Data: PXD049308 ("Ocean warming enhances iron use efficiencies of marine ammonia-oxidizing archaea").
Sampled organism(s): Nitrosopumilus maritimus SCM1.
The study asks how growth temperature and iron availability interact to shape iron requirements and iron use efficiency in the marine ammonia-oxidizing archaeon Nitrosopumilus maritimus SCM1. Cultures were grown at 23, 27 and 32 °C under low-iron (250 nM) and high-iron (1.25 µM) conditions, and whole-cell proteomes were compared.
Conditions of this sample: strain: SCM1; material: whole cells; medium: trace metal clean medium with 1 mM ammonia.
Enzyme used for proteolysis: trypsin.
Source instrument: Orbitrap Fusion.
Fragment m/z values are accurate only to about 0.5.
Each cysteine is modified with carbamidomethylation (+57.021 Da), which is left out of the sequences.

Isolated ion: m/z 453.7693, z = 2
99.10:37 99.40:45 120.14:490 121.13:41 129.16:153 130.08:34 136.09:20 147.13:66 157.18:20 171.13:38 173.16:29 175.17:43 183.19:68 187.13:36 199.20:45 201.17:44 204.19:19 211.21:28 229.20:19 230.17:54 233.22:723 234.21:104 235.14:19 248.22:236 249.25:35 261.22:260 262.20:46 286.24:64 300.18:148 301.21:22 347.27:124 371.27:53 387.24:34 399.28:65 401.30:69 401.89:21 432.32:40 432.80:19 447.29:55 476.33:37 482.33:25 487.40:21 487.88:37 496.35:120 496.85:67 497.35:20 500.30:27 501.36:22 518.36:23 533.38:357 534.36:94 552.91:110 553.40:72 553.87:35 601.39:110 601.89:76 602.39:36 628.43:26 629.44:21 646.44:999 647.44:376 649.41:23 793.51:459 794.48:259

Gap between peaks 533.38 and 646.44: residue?
The gap is 113.06, which matches leucine or isoleucine (L/I), residue mass 113.08.

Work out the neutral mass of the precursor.
First m/z − 1.00728, then × 2: 905.524 Da.

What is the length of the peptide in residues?
Residues: 8.

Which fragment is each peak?
ion	m/z
y1 +K	147.13
y2 +T	248.22
y3 +V	347.27
y4 +E	476.33
y5 +G	533.38
y6 +L	646.44
y7 +F	793.51
b2 +IF	261.22
y1-H2O	129.16
y6-H2O	628.43
a2	233.22
Imm-F	120.14
y5 13C	534.36
y6 13C	647.44
y7 13C	794.48

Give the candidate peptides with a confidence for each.
IFLGEVTK 99%